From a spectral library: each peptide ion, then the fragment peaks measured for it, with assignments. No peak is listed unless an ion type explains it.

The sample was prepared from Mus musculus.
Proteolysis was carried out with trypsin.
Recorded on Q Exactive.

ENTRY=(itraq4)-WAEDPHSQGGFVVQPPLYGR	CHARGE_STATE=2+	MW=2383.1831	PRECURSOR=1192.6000
m/z | Rel. Int. | annotation
110.071 | 147 | H immonium
145.109 | 302 | cleaved tag
175.119 | 96 | y1+
235.119 | 299 | int(PH)
308.198 | 89 | int(PPL)
331.188 | 287 | b1+
395.204 | 97 | y3+
402.221 | 84 | b2+
471.260 | 102 | int(PPLY)
503.275 | 125 | a3+
531.268 | 246 | b3+
605.341 | 97 | y5+
646.295 | 1000 | b4+
685.367 | 234 | y6-NH3+
702.392 | 917 | y6+
813.426 | 145 | y7-NH3+
830.457 | 113 | y7+
929.520 | 189 | y8+
1289.711 | 210 | y12+
1504.800 | 132 | y14+
1738.895 | 242 | y16+
Assignment confidence: 99%

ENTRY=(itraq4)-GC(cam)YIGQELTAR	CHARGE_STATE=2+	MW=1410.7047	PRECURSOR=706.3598
m/z | Rel. Int. | annotation
136.076 | 87 | Y immonium
145.109 | 520 | cleaved tag
158.092 | 196 | y1-NH3+
174.135 | 211 | a1+
175.119 | 864 | y1+
186.087 | 107 | int(GQ)
202.130 | 230 | b1+
246.156 | 145 | y2+
315.129 | 155 | int(GQE)
330.177 | 99 | y3-NH3+
334.166 | 406 | a2+
347.204 | 93 | y3+
362.161 | 600 | b2+
428.214 | 83 | int(IGQE)
460.288 | 310 | y4+
497.230 | 668 | a3+
525.225 | 719 | b3+
589.332 | 118 | y5+
610.315 | 147 | a4+
638.309 | 311 | b4+
695.327 | 113 | b5+
717.390 | 125 | y6+
757.383 | 84 | y7-NH3+
774.411 | 1000 | y7+
823.389 | 171 | b6+
887.494 | 549 | y8+
952.431 | 231 | b7+
1050.559 | 371 | y9+
1210.588 | 275 | y10+
Assignment confidence: 99%

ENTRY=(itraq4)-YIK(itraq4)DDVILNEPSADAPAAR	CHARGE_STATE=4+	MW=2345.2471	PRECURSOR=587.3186
m/z | Rel. Int. | annotation
102.055 | 108 | E immonium
136.076 | 101 | Y immonium
145.108 | 129 | cleaved tag
157.097 | 74 | int(PS-CO)
167.082 | 47 | int(PS-H2O)
169.097 | 48 | int(AP)
175.119 | 221 | y1+
185.092 | 72 | int(PS)
187.071 | 173 | int(AD)
207.626 | 93 | y4++
226.082 | 62 | int(NE-H2O)
228.134 | 72 | int(LN)
240.134 | 38 | int(APA)
244.093 | 72 | int(NE)
246.156 | 47 | y2+
317.193 | 64 | y3+
371.155 | 84 | int(PSAD)
397.219 | 98 | y4-NH3+
404.744 | 93 | b4++
414.246 | 438 | y4+
428.219 | 97 | y9++
462.257 | 1000 | b5++
485.283 | 621 | y5+
511.792 | 837 | b6++
568.334 | 635 | b7++
600.310 | 303 | y6+
624.875 | 168 | b8++
671.347 | 196 | y7+
681.897 | 190 | b9++
737.908 | 40 | b10-NH3++
746.419 | 74 | b10++
758.379 | 290 | y8+
808.484 | 52 | b4+
837.422 | 70 | y9-H2O+
855.432 | 245 | y9+
923.508 | 168 | b5+
1022.577 | 239 | b6+
1135.660 | 139 | b7+
Assignment confidence: 99%

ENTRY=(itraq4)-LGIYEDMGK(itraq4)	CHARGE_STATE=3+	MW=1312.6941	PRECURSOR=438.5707
m/z | Rel. Int. | annotation
102.055 | 116 | E immonium
104.053 | 140 | M immonium
136.076 | 547 | Y immonium
145.109 | 646 | cleaved tag
230.198 | 165 | a1+
258.193 | 227 | b1+
291.215 | 704 | y1+
315.215 | 239 | b2+
348.236 | 1000 | y2+
400.304 | 476 | a3+
428.299 | 621 | b3+
479.278 | 258 | y3+
563.368 | 90 | a4+
591.363 | 164 | b4+
594.304 | 117 | y4+
720.406 | 58 | b5+
835.434 | 107 | b6+
Assignment confidence: 99%

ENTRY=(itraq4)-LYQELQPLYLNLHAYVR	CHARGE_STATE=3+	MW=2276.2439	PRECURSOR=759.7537
m/z | Rel. Int. | annotation
101.071 | 102 | Q immonium
110.071 | 143 | H immonium
136.076 | 277 | Y immonium
145.109 | 129 | cleaved tag
175.119 | 175 | y1+
183.149 | 248 | int(PL-CO)
209.103 | 71 | int(HA)
211.144 | 183 | int(PL)
228.134 | 43 | int(LN)
230.198 | 58 | a1+
242.150 | 51 | int(LQ)
249.160 | 68 | int(LY-CO)
251.150 | 33 | int(LH)
257.161 | 34 | y2-NH3+
258.193 | 113 | b1+
274.187 | 36 | y2+
277.155 | 43 | int(LY)
292.129 | 50 | int(YQ)
322.189 | 33 | int(LHA)
323.176 | 75 | y5++
365.193 | 58 | int(NLH)
372.168 | 38 | int(HAY)
374.207 | 83 | int(PLY)
391.198 | 44 | int(YLN)
421.172 | 48 | int(YQE)
421.257 | 151 | b2+
436.230 | 48 | int(NLHA)
437.252 | 87 | y3+
478.276 | 31 | int(LNLH)
508.288 | 207 | y4+
521.321 | 83 | a3+
549.316 | 416 | b3+
628.320 | 51 | y5-NH3+
645.346 | 274 | y5+
650.364 | 102 | a4+
661.329 | 36 | b4-NH3+
678.358 | 1000 | b4+
763.447 | 44 | a5+
791.443 | 405 | b5+
855.447 | 52 | y7-NH3+
872.474 | 303 | y7+
891.506 | 42 | a6+
919.501 | 412 | b6+
985.558 | 268 | y8+
1148.621 | 258 | y9+
1261.709 | 62 | y10+
1358.758 | 244 | y11+
Assignment confidence: 99%

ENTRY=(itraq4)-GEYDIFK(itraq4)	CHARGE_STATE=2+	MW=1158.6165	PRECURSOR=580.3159
m/z | Rel. Int. | annotation
120.081 | 50 | F immonium
136.076 | 54 | Y immonium
145.108 | 100 | cleaved tag
174.135 | 84 | a1+
201.123 | 15 | int(DI-CO)
202.130 | 119 | b1+
229.118 | 13 | int(DI)
279.097 | 32 | int(YD)
291.215 | 579 | y1+
303.178 | 160 | a2+
331.173 | 276 | b2+
390.129 | 14 | int(EYD-H2O)
408.139 | 16 | int(EYD)
438.283 | 595 | y2+
466.242 | 115 | a3+
494.237 | 167 | b3+
551.368 | 438 | y3+
571.312 | 47 | precursor-H2O++
591.253 | 28 | b4-H2O+
609.264 | 1000 | b4+
649.366 | 13 | y4-NH3+
666.395 | 183 | y4+
694.354 | 36 | a5+
722.348 | 196 | b5+
829.458 | 162 | y5+
841.419 | 21 | a6+
869.416 | 76 | b6+
940.492 | 20 | y6-H2O+
958.501 | 77 | y6+
Assignment confidence: 99%